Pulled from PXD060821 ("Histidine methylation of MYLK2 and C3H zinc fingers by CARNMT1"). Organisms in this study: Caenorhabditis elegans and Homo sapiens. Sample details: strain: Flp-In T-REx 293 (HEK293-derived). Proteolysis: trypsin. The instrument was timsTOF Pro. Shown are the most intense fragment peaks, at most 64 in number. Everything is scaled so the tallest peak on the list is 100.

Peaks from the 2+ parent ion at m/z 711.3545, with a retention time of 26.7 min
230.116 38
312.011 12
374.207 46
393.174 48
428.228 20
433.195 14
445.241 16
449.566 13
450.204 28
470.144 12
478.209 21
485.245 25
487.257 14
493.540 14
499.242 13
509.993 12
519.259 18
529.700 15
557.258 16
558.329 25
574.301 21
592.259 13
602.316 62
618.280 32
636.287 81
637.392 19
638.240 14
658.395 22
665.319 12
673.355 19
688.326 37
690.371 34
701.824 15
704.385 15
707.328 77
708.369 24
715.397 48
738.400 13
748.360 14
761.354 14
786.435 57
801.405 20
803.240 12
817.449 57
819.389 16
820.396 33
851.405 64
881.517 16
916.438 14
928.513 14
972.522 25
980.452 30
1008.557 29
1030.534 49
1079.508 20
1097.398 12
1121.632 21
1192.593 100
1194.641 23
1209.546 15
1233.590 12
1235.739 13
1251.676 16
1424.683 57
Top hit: IVEPYIAWGYPN 99%
Mods: none
Calculated monoisotopic mass: 1420.7027 Da
Precursor error: -5.8 ppm
Backbone bonds with an ion: 7 of 11
Termini: one end was not made by the enzyme
Residues the ladder does not order: I1-V2, E3-Y5, P11-N12
Matched peaks: 230.116 (y2) | 374.207 (int PYI) | 393.174 (y3) | 428.228 (int IAWG) | 445.241 (int PYIA) | 450.204 (y4) | 478.209 (int AWGY) | 602.316 (b5) | 636.287 (y5) | 707.328 (y6) | 715.397 (b6) | 786.435 (b7) | 820.396 (y7) | 972.522 (b8) | 1192.593 (b10) | 1209.546 (y10)